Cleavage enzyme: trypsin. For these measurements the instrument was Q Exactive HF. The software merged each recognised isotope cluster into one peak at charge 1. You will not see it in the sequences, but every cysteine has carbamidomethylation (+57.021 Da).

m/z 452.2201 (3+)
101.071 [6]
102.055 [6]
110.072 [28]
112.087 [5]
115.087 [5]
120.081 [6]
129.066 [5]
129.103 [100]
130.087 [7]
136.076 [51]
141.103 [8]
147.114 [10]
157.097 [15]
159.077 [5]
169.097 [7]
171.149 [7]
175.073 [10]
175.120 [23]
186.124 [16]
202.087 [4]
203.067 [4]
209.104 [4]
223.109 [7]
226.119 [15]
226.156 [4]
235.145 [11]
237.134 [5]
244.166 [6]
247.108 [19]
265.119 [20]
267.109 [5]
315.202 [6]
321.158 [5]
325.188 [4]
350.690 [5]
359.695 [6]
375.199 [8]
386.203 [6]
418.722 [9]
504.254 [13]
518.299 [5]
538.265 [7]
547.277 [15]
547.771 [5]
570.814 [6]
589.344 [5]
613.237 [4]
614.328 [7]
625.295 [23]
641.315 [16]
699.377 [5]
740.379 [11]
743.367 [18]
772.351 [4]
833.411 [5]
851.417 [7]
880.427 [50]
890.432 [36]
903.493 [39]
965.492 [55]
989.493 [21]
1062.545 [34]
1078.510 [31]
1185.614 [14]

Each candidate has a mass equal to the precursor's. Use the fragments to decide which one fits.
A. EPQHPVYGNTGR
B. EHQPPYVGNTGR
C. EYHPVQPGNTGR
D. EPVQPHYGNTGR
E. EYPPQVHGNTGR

Answer E: EYPPQVHGNTGR. Matches (b and y ions) = 3 for A, 4 for B, 4 for C, 3 for D and 8 for E.

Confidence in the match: almost certain
Assigned peaks:
* 965.492 = y9
* 136.076 = imm Y
* 890.432 = b8-H2O
* 1062.545 = y10
* 110.072 = imm H
* 175.120 = y1
* 265.119 = a2
* 641.315 = y6
* 504.254 = y5
* 740.379 = y7
* 851.417 = b7
* 101.071 = imm Q
* 102.055 = a1
* 833.411 = b7-H2O
* 321.158 = y6^2+
* 112.087 = imm R-NH3
* 325.188 = internal-PQV